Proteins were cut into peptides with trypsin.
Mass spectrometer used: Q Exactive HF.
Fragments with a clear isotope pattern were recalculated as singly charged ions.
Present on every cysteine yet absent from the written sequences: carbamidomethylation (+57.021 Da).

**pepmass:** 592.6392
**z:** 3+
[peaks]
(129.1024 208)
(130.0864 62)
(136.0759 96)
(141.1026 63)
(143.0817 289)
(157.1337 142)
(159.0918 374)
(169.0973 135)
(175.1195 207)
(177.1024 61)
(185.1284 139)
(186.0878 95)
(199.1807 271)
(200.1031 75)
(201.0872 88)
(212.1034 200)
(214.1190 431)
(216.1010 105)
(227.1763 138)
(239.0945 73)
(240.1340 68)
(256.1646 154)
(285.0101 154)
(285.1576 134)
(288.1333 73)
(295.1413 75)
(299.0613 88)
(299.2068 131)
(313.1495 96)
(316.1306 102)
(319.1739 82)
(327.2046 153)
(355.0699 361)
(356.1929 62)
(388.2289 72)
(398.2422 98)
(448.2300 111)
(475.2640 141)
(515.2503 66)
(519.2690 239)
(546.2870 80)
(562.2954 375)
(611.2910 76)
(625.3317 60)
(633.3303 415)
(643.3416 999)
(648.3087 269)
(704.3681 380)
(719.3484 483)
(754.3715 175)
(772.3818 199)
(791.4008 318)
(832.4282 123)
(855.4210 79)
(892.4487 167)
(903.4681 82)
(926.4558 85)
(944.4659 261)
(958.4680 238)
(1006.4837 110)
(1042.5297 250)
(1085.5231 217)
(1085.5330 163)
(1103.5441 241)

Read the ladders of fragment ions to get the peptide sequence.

The precursor has m/z 592.6392 and charge 3+, which gives a neutral mass of 1774.896 Da.

The y series is read from the C-terminus and starts from water plus a proton (19.018):
y1 175.1195: +156.1017 = R
y3 388.2289: +213.1094 = perhaps G + R, or N + V (order unknown)
y4 475.2640: +87.0351 = S
y5 562.2954: +87.0314 = S
y6 633.3303: +71.0349 = A
y7 704.3681: +71.0378 = A
y8 791.4008: +87.0327 = S
y9 892.4487: +101.0479 = T
y10 1006.4837: +114.0350 = N
y11 1103.5441: +97.0604 = P
Step from the final y ion to the whole peptide (MH+): 672.36 = a stretch that the mass alone does not identify

b ions in order from the N-terminus, measured from a proton (1.007):
b2 143.0817: +142.0744 = tentatively A + A
b3 214.1190: +71.0373 = A
b4 327.2046: +113.0856 = L/I
b5 398.2422: +71.0376 = A

From b 398.2422, y 1103.5441 and the neutral mass: 275.12 = perhaps F + Q, or K + M(+15.99) (order unknown)

Reading, N- to C-terminus: <gap 142.0744>ALA<gap 275.12>PNTSAASS<gap 213.1094>R (unresolved stretches are given as masses). L = Leu or Ile.

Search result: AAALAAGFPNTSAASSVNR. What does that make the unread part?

- AA: calculated 142.074, observed 142.0744
- AGF: calculated 275.127, observed 275.12
- VN: calculated 213.111, observed 213.1094
Its calculated mass is 1774.896 Da, and the precursor gives 1774.896.

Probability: 0.99
Annotation: 143.0817 -> b2 | 175.1195 -> y1 | 200.1031 -> AAG internal | 214.1190 -> b3 | 256.1646 -> AAL internal | 295.1413 -> PNT-H2O internal | 299.2068 -> a4 | 313.1495 -> PNT internal | 327.2046 -> b4 | 388.2289 -> y3 | 398.2422 -> b5 | 475.2640 -> y4 | 562.2954 -> y5 | 633.3303 -> y6 | 704.3681 -> y7 | 791.4008 -> y8 | 892.4487 -> y9 | 1006.4837 -> y10 | 1085.5330 -> y11-H2O | 1103.5441 -> y11